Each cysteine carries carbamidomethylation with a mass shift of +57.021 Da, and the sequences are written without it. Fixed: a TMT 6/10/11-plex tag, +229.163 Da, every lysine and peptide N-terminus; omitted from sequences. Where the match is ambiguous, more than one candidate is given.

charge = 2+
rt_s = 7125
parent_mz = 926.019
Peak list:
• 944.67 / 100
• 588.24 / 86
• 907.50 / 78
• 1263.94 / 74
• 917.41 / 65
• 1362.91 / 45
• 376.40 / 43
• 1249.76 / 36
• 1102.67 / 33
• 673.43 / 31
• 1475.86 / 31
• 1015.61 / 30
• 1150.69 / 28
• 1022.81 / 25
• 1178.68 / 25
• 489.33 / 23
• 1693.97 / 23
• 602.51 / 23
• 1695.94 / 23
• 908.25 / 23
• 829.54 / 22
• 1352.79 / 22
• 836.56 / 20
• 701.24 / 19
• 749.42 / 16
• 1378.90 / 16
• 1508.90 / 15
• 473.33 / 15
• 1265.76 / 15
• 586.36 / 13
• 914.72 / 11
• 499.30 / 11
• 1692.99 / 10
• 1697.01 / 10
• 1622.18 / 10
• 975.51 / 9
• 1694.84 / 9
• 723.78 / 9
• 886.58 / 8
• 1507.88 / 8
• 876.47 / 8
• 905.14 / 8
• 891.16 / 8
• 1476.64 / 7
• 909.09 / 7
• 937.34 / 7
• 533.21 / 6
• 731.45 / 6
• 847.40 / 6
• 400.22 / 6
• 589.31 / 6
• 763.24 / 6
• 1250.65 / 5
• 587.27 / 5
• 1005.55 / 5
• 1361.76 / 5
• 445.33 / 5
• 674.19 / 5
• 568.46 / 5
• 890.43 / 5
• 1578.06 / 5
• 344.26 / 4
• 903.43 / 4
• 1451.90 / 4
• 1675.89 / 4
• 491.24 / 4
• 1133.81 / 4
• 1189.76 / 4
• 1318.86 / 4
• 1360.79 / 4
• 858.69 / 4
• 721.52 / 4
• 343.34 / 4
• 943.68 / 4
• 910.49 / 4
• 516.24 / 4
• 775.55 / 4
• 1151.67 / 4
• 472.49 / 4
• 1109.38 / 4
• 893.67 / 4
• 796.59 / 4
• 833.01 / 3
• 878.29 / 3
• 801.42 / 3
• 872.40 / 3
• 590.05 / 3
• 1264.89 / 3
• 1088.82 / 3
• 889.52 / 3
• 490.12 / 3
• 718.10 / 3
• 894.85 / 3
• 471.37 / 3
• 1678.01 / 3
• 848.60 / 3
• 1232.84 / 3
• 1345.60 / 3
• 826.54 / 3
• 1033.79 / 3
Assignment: NEDIQDAYALIK
Certainty: confident, 99%
Mods: only the fixed ones
Calculated mass: 1850.0191 Da
From protein: Intraflagellar transport protein 56 (PAPYR_3056, A0ABQ8URU3)
Position in protein: 306-317
Neutral mass: 1850.023 Da
Assigned peaks:
344.26  b1
376.40  y1
445.33  a2
471.37  y2-H2O
472.49  y2-NH3
473.33  b2
489.33  y2
588.24  b3
589.31  b3 isotope
602.51  y3
673.43  y4
701.24  b4
801.42  a5
829.54  b5
836.56  y5
907.50  y6
917.41  parent-H2O++
944.67  b6
1015.61  b7
1022.81  y7
1133.81  y8-NH3
1150.69  y8
1151.67  y8 isotope
1178.68  b8
1249.76  b9
1250.65  b9 isotope
1263.94  y9
1264.89  y9 isotope
1345.60  b10-NH3
1360.79  y10-H2O
1361.76  y10-NH3
1362.91  b10
1378.90  y10
1475.86  b11
1507.88  y11

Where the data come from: The sample was taken from Paratrimastix pyriformis. The sample: material: cells; tmt channels: differential centrifugation subcellular fractions (LOPIT). The digest was prepared with trypsin. Setup: Orbitrap Fusion, CID. Low-resolution MS/MS; allow 0.5 m/z on fragment masses.